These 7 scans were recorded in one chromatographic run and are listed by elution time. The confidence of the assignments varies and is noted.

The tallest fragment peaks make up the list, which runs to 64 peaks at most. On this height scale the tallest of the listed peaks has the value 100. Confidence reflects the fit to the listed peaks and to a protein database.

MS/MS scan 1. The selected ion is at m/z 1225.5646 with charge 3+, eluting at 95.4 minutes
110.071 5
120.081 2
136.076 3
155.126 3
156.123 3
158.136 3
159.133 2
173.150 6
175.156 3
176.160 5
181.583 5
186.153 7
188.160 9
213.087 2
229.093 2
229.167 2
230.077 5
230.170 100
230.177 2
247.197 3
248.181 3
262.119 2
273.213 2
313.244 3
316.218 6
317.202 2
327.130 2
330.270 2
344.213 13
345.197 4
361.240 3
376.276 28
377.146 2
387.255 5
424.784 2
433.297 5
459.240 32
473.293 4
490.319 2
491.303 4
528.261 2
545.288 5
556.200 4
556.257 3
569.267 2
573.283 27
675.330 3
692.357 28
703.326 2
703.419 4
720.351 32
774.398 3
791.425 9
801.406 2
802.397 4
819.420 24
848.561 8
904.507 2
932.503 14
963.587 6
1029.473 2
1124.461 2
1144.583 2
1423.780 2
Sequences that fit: {"[TMT6plex]-NDNFVLPDNNDEVRS[Phospho]DYS[Phospho]IDDK[TMT6plex]DK[TMT6plex]": 0.80, "[TMT6plex]-NDNFVLPDNNDEVRS[Phospho]DY[Phospho]SIDDK[TMT6plex]DK[TMT6plex]": 0.10, "[TMT6plex]-NDNFVLPDNNDEVRSDY[Phospho]S[Phospho]IDDK[TMT6plex]DK[TMT6plex]": 0.10}
These differ only in where the modification sits.
Taxon: Plasmodium falciparum
Interpreted peaks (top candidate):
110.071 5 ?
120.081 2 imm. F
136.076 3 imm. Y
155.126 3 ?
156.123 3 ?
158.136 3 ?
159.133 2 ?
173.150 6 ?
175.156 3 ?
176.160 5 ?
181.583 5 ?
186.153 7 ?
188.160 9 ?
213.087 2 internal PD
229.093 2 internal NN
229.167 2 ?
230.077 5 internal DN
230.170 100 tag ion
230.177 2 ?
247.197 3 ?
248.181 3 ?
262.119 2 internal NF
273.213 2 ?
313.244 3 ?
316.218 6 a1
317.202 2 ?
327.130 2 internal PDN
330.270 2 ?
344.213 13 b1
345.197 4 ?
361.240 3 ?
376.276 28 y1
377.146 2 internal DNF
387.255 5 ?
424.784 2 y3²⁺
433.297 5 ?
459.240 32 b2
473.293 4 y2-H2O
490.319 2 ?
491.303 4 y2
528.261 2 ?
545.288 5 a3
556.200 4 internal PDNND
556.257 3 b3-NH3
569.267 2 ?
573.283 27 b3
675.330 3 ?
692.357 28 a4
703.326 2 b4-NH3
703.419 4 ?
720.351 32 b4
774.398 3 ?
791.425 9 a5
801.406 2 b5-H2O
802.397 4 b5-NH3
819.420 24 b5
848.561 8 y3
904.507 2 a6
932.503 14 b6
963.587 6 y4
1029.473 2 ?
1124.461 2 ?
1144.583 2 b8
1423.780 2 y8-H3PO4

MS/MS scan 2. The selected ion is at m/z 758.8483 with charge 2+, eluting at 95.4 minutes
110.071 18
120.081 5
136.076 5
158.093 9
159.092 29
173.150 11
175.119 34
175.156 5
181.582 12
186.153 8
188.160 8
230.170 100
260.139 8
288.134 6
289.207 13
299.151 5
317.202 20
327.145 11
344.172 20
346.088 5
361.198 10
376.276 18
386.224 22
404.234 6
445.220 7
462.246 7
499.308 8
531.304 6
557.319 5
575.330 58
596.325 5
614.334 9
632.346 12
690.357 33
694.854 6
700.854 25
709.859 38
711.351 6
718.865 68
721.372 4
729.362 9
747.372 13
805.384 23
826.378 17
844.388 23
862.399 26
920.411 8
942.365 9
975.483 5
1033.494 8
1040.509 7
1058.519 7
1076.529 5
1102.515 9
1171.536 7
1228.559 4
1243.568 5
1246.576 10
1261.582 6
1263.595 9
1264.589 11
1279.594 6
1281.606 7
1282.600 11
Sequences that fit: {"[TMT6plex]-SS[Phospho]IDDDLTWR": 0.99}
Molecular formula: C59[13C]4H99N15[15N]O25P; Error: +0.7 ppm; Explained intensity: 58%; Taxon: Plasmodium falciparum
Interpreted peaks:
110.071 18 ?
120.081 5 ?
136.076 5 ?
158.093 9 y1-NH3
159.092 29 imm. W
173.150 11 ?
175.119 34 y1
175.156 5 ?
181.582 12 ?
186.153 8 ?
188.160 8 ?
230.170 100 tag ion
260.139 8 internal TW-CO
288.134 6 internal TW
289.207 13 a1
299.151 5 ?
317.202 20 b1
327.145 11 ?
344.172 20 y2-NH3
346.088 5 internal DDD
361.198 10 y2
376.276 18 ?
386.224 22 b2-H3PO4
404.234 6 ?
445.220 7 y3-NH3
462.246 7 y3
499.308 8 b3-H3PO4
531.304 6 ?
557.319 5 y4-H2O
575.330 58 y4
596.325 5 ?
614.334 9 b4-H3PO4
632.346 12 ?
690.357 33 y5
694.854 6 ?
700.854 25 ?
709.859 38 precursor-H3PO4²⁺
711.351 6 ?
718.865 68 ?
721.372 4 ?
729.362 9 b5-H3PO4
747.372 13 ?
805.384 23 y6
826.378 17 ?
844.388 23 b6-H3PO4
862.399 26 ?
920.411 8 y7
942.365 9 b6
975.483 5 ?
1033.494 8 y8
1040.509 7 ?
1058.519 7 b8-H3PO4
1076.529 5 ?
1102.515 9 y9-H3PO4
1171.536 7 ?
1228.559 4 ?
1243.568 5 ?
1246.576 10 ?
1261.582 6 ?
1263.595 9 ?
1264.589 11 ?
1279.594 6 ?
1281.606 7 ?
1282.600 11 ?

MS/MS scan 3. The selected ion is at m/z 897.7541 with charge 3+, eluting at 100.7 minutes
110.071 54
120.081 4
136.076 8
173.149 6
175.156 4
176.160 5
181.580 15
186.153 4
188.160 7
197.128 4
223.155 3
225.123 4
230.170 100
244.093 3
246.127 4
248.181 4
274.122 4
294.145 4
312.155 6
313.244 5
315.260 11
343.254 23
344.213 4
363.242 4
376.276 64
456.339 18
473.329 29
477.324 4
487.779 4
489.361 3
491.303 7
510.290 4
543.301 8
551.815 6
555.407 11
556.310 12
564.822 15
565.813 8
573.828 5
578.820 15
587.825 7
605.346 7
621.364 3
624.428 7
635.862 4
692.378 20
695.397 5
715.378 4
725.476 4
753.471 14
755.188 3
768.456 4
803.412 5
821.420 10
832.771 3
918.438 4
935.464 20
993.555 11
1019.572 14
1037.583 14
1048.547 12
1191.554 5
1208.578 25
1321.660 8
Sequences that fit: {"[TMT6plex]-ILVS[Phospho]ETS[Phospho]NHLC[Carbamidomethyl]LNESNDK[TMT6plex]": 0.65, "[TMT6plex]-ILVS[Phospho]ET[Phospho]SNHLC[Carbamidomethyl]LNESNDK[TMT6plex]": 0.25, "[TMT6plex]-ILVSET[Phospho]S[Phospho]NHLC[Carbamidomethyl]LNESNDK[TMT6plex]": 0.05}
These differ only in where the modification sits.
Taxon: Plasmodium falciparum
Interpreted peaks (top candidate):
110.071 54 imm. H
120.081 4 ?
136.076 8 ?
173.149 6 ?
175.156 4 ?
176.160 5 ?
181.580 15 ?
186.153 4 ?
188.160 7 ?
197.128 4 ?
223.155 3 ?
225.123 4 ?
230.170 100 tag ion
244.093 3 internal NE
246.127 4 internal LC[Carbamidomethyl]-CO
248.181 4 ?
274.122 4 internal LC[Carbamidomethyl]
294.145 4 ?
312.155 6 ?
313.244 5 ?
315.260 11 a1
343.254 23 b1
344.213 4 ?
363.242 4 ?
376.276 64 y1
456.339 18 b2
473.329 29 ?
477.324 4 ?
487.779 4 ?
489.361 3 ?
491.303 7 y2
510.290 4 ?
543.301 8 ?
551.815 6 ?
555.407 11 b3
556.310 12 ?
564.822 15 ?
565.813 8 ?
573.828 5 ?
578.820 15 ?
587.825 7 ?
605.346 7 y3
621.364 3 ?
624.428 7 b4-H3PO4
635.862 4 ?
692.378 20 y4
695.397 5 ?
715.378 4 ?
725.476 4 ?
753.471 14 b5-H3PO4
755.188 3 ?
768.456 4 ?
803.412 5 y5-H2O
821.420 10 y5
832.771 3 ?
918.438 4 y6-NH3
935.464 20 y6
993.555 11 ?
1019.572 14 ?
1037.583 14 ?
1048.547 12 y7
1191.554 5 y8-NH3
1208.578 25 y8
1321.660 8 y9

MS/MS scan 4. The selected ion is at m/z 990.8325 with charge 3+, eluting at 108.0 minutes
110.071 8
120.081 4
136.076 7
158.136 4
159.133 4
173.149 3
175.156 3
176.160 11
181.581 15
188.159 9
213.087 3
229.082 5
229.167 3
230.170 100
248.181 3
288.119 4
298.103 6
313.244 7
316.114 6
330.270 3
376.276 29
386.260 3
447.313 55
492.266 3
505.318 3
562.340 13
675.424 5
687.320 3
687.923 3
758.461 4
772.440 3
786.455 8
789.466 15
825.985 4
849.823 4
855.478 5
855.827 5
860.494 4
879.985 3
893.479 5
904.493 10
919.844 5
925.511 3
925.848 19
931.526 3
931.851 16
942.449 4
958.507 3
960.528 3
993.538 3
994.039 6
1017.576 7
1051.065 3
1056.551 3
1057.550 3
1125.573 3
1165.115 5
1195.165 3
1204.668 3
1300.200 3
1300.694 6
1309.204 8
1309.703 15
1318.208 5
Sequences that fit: {"[Acetyl]-ADSIK[TMT6plex]S[Phospho]SNS[Phospho]FQK[TMT6plex]LDNIDAK[TMT6plex]": 0.85, "[Acetyl]-ADSIK[TMT6plex]S[Phospho]S[Phospho]NSFQK[TMT6plex]LDNIDAK[TMT6plex]": 0.10}
These differ only in where the modification sits.
Molecular formula: C114[13C]12H209N28[15N]3O46P2; Error: -0.0 ppm; Explained intensity: 55%; Taxon: Plasmodium falciparum
Interpreted peaks (top candidate):
110.071 8 ?
120.081 4 imm. F
136.076 7 ?
158.136 4 ?
159.133 4 ?
173.149 3 ?
175.156 3 ?
176.160 11 ?
181.581 15 ?
188.159 9 ?
213.087 3 ?
229.082 5 b2
229.167 3 ?
230.170 100 tag ion
248.181 3 ?
288.119 4 a3
298.103 6 b3-H2O
313.244 7 ?
316.114 6 b3
330.270 3 ?
376.276 29 y1
386.260 3 ?
447.313 55 y2
492.266 3 ?
505.318 3 ?
562.340 13 y3
675.424 5 y4
687.320 3 ?
687.923 3 y8²⁺
758.461 4 a5
772.440 3 y5-NH3
786.455 8 b5
789.466 15 y5
825.985 4 ?
849.823 4 ?
855.478 5 b6-H3PO4
855.827 5 ?
860.494 4 ?
879.985 3 ?
893.479 5 ?
904.493 10 y6
919.844 5 ?
925.511 3 ?
925.848 19 ?
931.526 3 ?
931.851 16 ?
942.449 4 ?
958.507 3 ?
960.528 3 y13-H3PO4²⁺
993.538 3 ?
994.039 6 ?
1017.576 7 y7
1051.065 3 ?
1056.551 3 b8-H3PO4
1057.550 3 b8-H3PO4 iso1
1125.573 3 ?
1165.115 5 ?
1195.165 3 ?
1204.668 3 ?
1300.200 3 ?
1300.694 6 ?
1309.204 8 ?
1309.703 15 ?
1318.208 5 ?

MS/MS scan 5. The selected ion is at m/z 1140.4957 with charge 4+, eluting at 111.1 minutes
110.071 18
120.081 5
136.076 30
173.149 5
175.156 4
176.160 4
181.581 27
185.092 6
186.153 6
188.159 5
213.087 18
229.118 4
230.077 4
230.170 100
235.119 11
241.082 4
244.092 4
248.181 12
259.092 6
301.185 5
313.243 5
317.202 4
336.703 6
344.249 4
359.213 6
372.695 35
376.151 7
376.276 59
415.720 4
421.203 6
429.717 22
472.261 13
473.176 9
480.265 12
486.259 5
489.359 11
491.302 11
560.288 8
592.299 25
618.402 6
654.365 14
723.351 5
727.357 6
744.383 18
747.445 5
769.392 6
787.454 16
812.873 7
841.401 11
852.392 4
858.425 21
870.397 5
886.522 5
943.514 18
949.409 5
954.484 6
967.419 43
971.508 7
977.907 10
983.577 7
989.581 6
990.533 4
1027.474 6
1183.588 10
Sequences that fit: {"[TMT6plex]-RNEDNIPDYYDNYS[Phospho]EFSMERVNLNEDEEDYDK[TMT6plex]": 0.35, "[TMT6plex]-RNEDNIPDYYDNYSEFS[Phospho]MERVNLNEDEEDYDK[TMT6plex]": 0.35, "[TMT6plex]-RNEDNIPDYYDNY[Phospho]SEFSMERVNLNEDEEDYDK[TMT6plex]": 0.15}
These differ only in where the modification sits.
Taxon: Plasmodium falciparum
Interpreted peaks (top candidate):
110.071 18 ?
120.081 5 imm. F
136.076 30 imm. Y
173.149 5 ?
175.156 4 ?
176.160 4 ?
181.581 27 ?
185.092 6 ?
186.153 6 ?
188.159 5 ?
213.087 18 ?
229.118 4 ?
230.077 4 ?
230.170 100 tag ion
235.119 11 ?
241.082 4 ?
244.092 4 ?
248.181 12 ?
259.092 6 ?
301.185 5 ?
313.243 5 ?
317.202 4 ?
336.703 6 ?
344.249 4 ?
359.213 6 ?
372.695 35 b4²⁺
376.151 7 internal PDY
376.276 59 y1
415.720 4 ?
421.203 6 b5-NH3²⁺
429.717 22 b5²⁺
472.261 13 ?
473.176 9 ?
480.265 12 ?
486.259 5 b6²⁺
489.359 11 ?
491.302 11 y2
560.288 8 ?
592.299 25 b8²⁺
618.402 6 ?
654.365 14 y3
723.351 5 ?
727.357 6 b4-NH3
744.383 18 b4
747.445 5 ?
769.392 6 y4
787.454 16 ?
812.873 7 b11²⁺
841.401 11 b5-NH3
852.392 4 ?
858.425 21 b5
870.397 5 ?
886.522 5 ?
943.514 18 a6
949.409 5 ?
954.484 6 b6-NH3
967.419 43 ?
971.508 7 b6
977.907 10 ?
983.577 7 ?
989.581 6 ?
990.533 4 ?
1027.474 6 y6
1183.588 10 b8

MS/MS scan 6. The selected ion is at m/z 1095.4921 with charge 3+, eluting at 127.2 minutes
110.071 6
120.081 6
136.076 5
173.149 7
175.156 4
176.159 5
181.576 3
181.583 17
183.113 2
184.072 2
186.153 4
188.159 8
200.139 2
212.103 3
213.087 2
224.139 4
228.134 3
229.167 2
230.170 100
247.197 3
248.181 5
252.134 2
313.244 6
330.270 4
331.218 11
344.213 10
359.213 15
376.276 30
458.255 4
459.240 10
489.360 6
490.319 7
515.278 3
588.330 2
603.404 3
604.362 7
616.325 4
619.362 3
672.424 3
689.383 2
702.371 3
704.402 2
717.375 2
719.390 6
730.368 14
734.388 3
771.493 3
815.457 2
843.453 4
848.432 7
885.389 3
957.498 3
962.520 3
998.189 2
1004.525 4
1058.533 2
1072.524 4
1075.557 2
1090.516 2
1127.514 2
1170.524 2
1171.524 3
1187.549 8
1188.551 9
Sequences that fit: {"[TMT6plex]-NNGTNLNDDIS[Phospho]S[Phospho]LNNSFNIEDNNK[TMT6plex]": 0.35, "[TMT6plex]-NNGTNLNDDIS[Phospho]SLNNS[Phospho]FNIEDNNK[TMT6plex]": 0.35, "[TMT6plex]-NNGTNLNDDISS[Phospho]LNNS[Phospho]FNIEDNNK[TMT6plex]": 0.25}
These differ only in where the modification sits.
Taxon: Plasmodium falciparum
Interpreted peaks (top candidate):
110.071 6 ?
120.081 6 imm. F
136.076 5 ?
173.149 7 ?
175.156 4 ?
176.159 5 ?
181.576 3 ?
181.583 17 ?
183.113 2 ?
184.072 2 ?
186.153 4 ?
188.159 8 ?
200.139 2 ?
212.103 3 ?
213.087 2 ?
224.139 4 ?
228.134 3 ?
229.167 2 ?
230.170 100 tag ion
247.197 3 ?
248.181 5 ?
252.134 2 ?
313.244 6 ?
330.270 4 ?
331.218 11 ?
344.213 10 b1
359.213 15 ?
376.276 30 y1
458.255 4 b2
459.240 10 ?
489.360 6 ?
490.319 7 y2
515.278 3 b3
588.330 2 a4
603.404 3 ?
604.362 7 y3
616.325 4 b4
619.362 3 ?
672.424 3 ?
689.383 2 ?
702.371 3 a5
704.402 2 ?
717.375 2 ?
719.390 6 y4
730.368 14 b5
734.388 3 ?
771.493 3 ?
815.457 2 a6
843.453 4 b6
848.432 7 y5
885.389 3 ?
957.498 3 b7
962.520 3 ?
998.189 2 ?
1004.525 4 ?
1058.533 2 y7-NH3
1072.524 4 b8
1075.557 2 y7
1090.516 2 ?
1127.514 2 ?
1170.524 2 b9-NH3
1171.524 3 b9-NH3 iso1
1187.549 8 b9
1188.551 9 b9 iso1

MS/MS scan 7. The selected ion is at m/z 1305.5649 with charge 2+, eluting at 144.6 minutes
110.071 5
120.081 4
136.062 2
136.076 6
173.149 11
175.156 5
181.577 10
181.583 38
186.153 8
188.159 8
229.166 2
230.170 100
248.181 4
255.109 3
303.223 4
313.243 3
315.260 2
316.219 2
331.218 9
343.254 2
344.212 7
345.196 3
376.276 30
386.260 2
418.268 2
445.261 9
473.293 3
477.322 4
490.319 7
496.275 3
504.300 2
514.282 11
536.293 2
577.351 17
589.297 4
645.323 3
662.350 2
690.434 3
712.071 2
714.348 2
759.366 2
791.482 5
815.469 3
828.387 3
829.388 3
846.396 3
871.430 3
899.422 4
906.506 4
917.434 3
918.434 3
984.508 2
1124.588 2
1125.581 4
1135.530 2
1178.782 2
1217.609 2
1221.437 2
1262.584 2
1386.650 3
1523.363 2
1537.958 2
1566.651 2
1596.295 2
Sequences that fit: {"[TMT6plex]-TNS[Phospho]MNSAIY[Phospho]DSMDTISNK[TMT6plex]": 0.80, "[TMT6plex]-TNS[Phospho]MNSAIYDS[Phospho]MDTISNK[TMT6plex]": 0.15}
These differ only in where the modification sits.
Taxon: Plasmodium falciparum
Interpreted peaks (top candidate):
110.071 5 ?
120.081 4 ?
136.062 2 ?
136.076 6 imm. Y
173.149 11 ?
175.156 5 ?
181.577 10 ?
181.583 38 ?
186.153 8 ?
188.159 8 ?
229.166 2 ?
230.170 100 tag ion
248.181 4 ?
255.109 3 ?
303.223 4 a1
313.243 3 ?
315.260 2 ?
316.219 2 ?
331.218 9 b1
343.254 2 ?
344.212 7 ?
345.196 3 ?
376.276 30 y1
386.260 2 ?
418.268 2 ?
445.261 9 b2
473.293 3 y2-NH3
477.322 4 ?
490.319 7 y2
496.275 3 ?
504.300 2 ?
514.282 11 b3-H3PO4
536.293 2 ?
577.351 17 y3
589.297 4 ?
645.323 3 b4-H3PO4
662.350 2 ?
690.434 3 y4
712.071 2 ?
714.348 2 ?
759.366 2 b5-H3PO4
791.482 5 y5
815.469 3 ?
828.387 3 ?
829.388 3 ?
846.396 3 b6-H3PO4
871.430 3 ?
899.422 4 ?
906.506 4 y6
917.434 3 b7-H3PO4
918.434 3 b7-H3PO4 iso1
984.508 2 ?
1124.588 2 y8
1125.581 4 ?
1135.530 2 ?
1178.782 2 ?
1217.609 2 ?
1221.437 2 ?
1262.584 2 ?
1386.650 3 ?
1523.363 2 ?
1537.958 2 ?
1566.651 2 ?
1596.295 2 ?

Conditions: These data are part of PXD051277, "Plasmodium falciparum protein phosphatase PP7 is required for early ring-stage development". This sample is of Plasmodium falciparum 3D7 origin. Saponin-lysed schizont pellets, urea lysis, LysC/trypsin digestion, TMT10plex labelling and pooling, SMOAC (TiO2 then Fe-NTA) phosphopeptide enrichment, basic reversed-phase fractionation; Orbitrap Eclipse with HCD MS2 or SPS-MS3 acquisition. Recorded for this sample: strain: 3D7 DiCre PP7-HA:loxP; material: schizonts (saponin-lysed parasite pellet); medium: RPMI 1640 with Albumax II in human erythrocytes; extract: SMOAC phosphopeptide enrichment, basic reversed-phase fractionation; tmt channels: vehicle (DMSO) vs rapamycin-induced PP7 disruption, 5 each; fraction: fraction 4. Peptides were produced with trypsin as the protease. Spectra from Orbitrap Eclipse, fragmentation method HCD.